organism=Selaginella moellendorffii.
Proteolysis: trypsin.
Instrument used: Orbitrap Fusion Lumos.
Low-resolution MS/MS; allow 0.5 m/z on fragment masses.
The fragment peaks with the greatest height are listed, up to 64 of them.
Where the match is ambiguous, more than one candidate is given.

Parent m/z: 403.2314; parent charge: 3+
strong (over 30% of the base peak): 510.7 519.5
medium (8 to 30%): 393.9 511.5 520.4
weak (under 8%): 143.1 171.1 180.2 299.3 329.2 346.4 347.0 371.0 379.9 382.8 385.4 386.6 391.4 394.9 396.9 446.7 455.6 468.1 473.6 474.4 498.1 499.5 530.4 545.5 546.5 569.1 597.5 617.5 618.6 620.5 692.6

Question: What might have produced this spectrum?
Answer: AVQQALEALHK (0.99)

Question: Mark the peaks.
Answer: y4 = 468.1, y7^2 = 391.4, y9^2 = 519.5, b2 = 171.1, b5 = 498.1, y9-NH3^2 or y9-H2O^2 = 510.7

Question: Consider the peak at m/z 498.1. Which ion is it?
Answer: The ion b5 gives the peak at m/z 498.1; it corresponds to the first 5 residues (AVQQA), charge 1+.

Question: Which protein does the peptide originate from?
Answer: C-terminal processing peptidase (SELMODRAFT_111680, D8S8M7), residues 209 to 219; the same sequence is also encoded elsewhere (other genes: 1).

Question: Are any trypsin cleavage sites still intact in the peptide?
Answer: Missed cleavages: none.

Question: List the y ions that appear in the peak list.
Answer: y4, y7 and y9.